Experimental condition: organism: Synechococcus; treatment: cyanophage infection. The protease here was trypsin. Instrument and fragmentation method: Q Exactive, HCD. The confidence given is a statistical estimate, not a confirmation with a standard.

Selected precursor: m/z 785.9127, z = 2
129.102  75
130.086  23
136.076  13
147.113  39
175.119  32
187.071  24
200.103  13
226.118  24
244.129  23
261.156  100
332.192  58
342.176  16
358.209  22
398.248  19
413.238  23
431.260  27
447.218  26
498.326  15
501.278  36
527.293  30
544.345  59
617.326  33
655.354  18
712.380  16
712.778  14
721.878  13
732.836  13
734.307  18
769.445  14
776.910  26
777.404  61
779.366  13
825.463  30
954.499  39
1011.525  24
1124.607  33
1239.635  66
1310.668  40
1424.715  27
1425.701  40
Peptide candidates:
1. RQIEQGLEGLDANK: 99%
Matched intensity: 69%; Stretches of unproven order: R1-I3
Fragment assignments:
- 129.10: y1-H2O
- 130.09: y1-NH3
- 147.11: y1
- 187.07: int(EG)
- 244.13: y2-NH3
- 261.16: y2
- 332.19: y3
- 398.25: b3
- 413.24: b7++
- 447.22: y4
- 527.29: b4
- 617.33: y6
- 655.35: b5
- 712.38: b6
- 776.91: p-H2O++
- 777.40: p-NH3++
- 825.46: b7
- 954.50: b8
- 1011.53: b9
- 1124.61: b10
- 1239.64: b11
- 1310.67: b12
- 1424.72: b13